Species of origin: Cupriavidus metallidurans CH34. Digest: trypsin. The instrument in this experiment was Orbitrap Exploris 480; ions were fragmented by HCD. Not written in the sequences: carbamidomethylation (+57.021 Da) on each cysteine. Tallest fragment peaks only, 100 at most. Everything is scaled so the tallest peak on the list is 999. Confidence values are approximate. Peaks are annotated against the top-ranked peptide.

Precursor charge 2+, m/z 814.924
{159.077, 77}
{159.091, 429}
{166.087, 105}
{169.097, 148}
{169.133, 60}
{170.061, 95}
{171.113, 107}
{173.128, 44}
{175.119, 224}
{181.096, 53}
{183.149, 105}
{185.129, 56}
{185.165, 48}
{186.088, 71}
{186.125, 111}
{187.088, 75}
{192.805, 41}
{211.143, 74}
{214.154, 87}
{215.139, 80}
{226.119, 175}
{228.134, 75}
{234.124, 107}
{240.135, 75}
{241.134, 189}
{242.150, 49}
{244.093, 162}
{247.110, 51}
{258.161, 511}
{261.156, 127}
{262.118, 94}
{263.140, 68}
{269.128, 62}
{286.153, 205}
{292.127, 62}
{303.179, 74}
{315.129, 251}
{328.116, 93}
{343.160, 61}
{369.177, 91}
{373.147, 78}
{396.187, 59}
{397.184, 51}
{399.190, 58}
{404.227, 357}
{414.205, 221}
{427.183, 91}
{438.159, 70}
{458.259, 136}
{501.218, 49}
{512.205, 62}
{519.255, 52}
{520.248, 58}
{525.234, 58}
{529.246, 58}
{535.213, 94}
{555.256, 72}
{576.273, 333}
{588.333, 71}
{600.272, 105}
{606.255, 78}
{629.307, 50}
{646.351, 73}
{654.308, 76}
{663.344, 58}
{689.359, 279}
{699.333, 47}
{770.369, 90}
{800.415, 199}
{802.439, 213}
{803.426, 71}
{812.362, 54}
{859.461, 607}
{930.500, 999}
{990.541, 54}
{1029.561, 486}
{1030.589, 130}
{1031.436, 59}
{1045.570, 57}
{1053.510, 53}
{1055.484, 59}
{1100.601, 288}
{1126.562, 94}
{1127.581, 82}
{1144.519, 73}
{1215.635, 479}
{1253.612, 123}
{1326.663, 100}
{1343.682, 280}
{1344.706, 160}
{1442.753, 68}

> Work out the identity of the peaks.
m/z 175.119: y1
m/z 303.179: y3
m/z 404.227: y4
m/z 519.255: y5
m/z 576.273: y6
m/z 689.359: y7
m/z 802.439: y8
m/z 859.461: y9
m/z 930.500: y10
m/z 1029.561: y11
m/z 1100.601: y12
m/z 1215.635: y13
m/z 1343.682: y14
m/z 1442.753: y15
m/z 286.153: b2
m/z 529.246: b4
m/z 600.272: b5
m/z 699.333: b6
m/z 770.369: b7
m/z 1326.663: b13
m/z 663.344: y14-H2O++
m/z 397.184: b3-NH3
m/z 512.205: b4-NH3
m/z 258.161: a2
m/z 171.113: internal AV
m/z 228.134: internal VQ
m/z 242.150: internal AVA
m/z 244.093: internal QD
m/z 315.129: internal QDA
m/z 343.160: internal VQD
m/z 159.091: W immonium

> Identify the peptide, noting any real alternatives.
WVQDAVAGLLGDTAGR
Confidence: 99%

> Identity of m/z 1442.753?
You are looking at y15 at m/z 1442.753, which corresponds to the last 15 residues (VQDAVAGLLGDTAGR), charge 1+.

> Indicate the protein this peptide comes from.
Nicotinamide-nucleotide adenylyltransferase (Rmet_5104, Q1LD13), residues 94 to 109.

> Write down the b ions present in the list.
b2, b4, b5, b6, b7 and b13.